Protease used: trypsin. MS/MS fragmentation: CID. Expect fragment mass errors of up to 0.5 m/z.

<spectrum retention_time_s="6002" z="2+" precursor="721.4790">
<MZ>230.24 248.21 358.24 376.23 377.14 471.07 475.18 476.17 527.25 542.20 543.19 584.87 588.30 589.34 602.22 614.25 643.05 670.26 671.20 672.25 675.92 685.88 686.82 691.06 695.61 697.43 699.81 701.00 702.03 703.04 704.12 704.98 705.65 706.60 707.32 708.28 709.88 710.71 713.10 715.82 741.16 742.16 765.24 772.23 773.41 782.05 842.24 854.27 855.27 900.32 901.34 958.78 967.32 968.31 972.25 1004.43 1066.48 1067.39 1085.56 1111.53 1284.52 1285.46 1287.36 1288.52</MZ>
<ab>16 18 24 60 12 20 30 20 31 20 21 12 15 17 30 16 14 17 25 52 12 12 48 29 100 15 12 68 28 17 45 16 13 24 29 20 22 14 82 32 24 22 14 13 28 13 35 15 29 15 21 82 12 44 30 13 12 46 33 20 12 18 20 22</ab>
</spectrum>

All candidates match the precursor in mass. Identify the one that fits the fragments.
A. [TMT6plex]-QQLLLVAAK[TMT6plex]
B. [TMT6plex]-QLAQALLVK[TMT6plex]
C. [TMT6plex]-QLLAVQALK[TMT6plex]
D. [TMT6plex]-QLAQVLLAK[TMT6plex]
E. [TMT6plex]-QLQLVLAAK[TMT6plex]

Option B, [TMT6plex]-QLAQALLVK[TMT6plex].

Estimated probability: 99%
Peak labels: 376.23 y1, 475.18 y2, 588.30 y3, 772.23 y5, 900.32 y6, 358.24 b1, 471.07 b2, 542.20 b3, 670.26 b4, 854.27 b6, 1066.48 b8, 377.14 y1 isotope